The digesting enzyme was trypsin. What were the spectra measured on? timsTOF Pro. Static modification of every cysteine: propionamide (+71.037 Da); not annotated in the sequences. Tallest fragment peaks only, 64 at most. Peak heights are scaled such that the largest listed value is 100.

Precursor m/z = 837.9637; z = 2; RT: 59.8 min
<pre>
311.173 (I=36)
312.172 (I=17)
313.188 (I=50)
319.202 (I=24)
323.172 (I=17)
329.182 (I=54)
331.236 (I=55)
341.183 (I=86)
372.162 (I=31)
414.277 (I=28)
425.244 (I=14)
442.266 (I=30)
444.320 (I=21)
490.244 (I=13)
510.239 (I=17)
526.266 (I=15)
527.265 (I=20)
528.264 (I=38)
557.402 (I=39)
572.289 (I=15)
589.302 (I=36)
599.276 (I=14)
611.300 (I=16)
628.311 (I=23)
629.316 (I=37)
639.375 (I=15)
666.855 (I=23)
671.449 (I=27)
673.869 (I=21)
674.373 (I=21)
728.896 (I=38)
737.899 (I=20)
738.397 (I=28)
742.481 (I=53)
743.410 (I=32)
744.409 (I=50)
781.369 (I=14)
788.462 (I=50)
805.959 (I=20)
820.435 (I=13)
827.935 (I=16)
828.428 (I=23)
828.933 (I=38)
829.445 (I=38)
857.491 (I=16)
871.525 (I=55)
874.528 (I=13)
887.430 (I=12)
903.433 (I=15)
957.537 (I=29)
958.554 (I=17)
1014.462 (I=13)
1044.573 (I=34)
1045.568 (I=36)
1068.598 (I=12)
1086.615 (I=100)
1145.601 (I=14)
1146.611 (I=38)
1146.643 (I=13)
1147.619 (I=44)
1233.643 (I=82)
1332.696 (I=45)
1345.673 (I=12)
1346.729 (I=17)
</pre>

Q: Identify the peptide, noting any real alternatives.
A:
#1 VTQLM(+15.99)SQEANLLLAK, probability 99%

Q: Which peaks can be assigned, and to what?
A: 311.173 b3-H2O, 329.182 b3, 331.236 y3, 425.244 b4-NH3, 442.266 b4, 444.320 y4, 557.402 y5, 589.302 b5, 671.449 y6, 673.869 y12^2+, 674.373 y12^2+ isotope, 728.896 y13-H2O^2+, 737.899 y13^2+, 738.397 y13^2+ isotope, 742.481 y7, 805.959 precursor-CH4SO^2+, 829.445 precursor-NH3^2+, 871.525 y8, 1068.598 y10-H2O, 1086.615 y10, 1233.643 y11, 1346.729 y12